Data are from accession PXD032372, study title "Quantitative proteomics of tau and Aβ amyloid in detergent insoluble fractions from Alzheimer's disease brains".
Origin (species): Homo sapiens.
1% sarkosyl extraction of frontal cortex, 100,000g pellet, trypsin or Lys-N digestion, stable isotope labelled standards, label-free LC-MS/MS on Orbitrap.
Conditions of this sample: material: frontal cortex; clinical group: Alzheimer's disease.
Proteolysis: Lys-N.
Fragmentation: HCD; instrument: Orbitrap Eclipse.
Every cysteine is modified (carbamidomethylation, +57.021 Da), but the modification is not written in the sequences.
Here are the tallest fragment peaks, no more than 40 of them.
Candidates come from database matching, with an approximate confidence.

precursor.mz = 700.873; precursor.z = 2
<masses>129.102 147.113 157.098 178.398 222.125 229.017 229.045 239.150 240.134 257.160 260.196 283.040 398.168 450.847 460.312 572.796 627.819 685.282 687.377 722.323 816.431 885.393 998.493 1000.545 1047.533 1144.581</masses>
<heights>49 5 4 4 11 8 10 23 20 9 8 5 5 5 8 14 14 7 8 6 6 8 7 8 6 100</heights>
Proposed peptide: KQPGNETADTVLK
Est. probability: 0.90
Modified residues: none; From protein: Prefoldin subunit 3 (VBP1, P61758); Taxon: Homo sapiens; Residues whose order the peaks leave open: K1-Q2, G4-D9, T10-V11
Ions assigned:
ion	m/z
y1	147.11
y2	260.20
y4	460.31
y10	1047.53
y11	1144.58
y11++	572.80
b2	257.16
b12++	627.82
y1-H2O	129.10
b2-H2O	239.15
b2-NH3	240.13
internal PGNE	398.17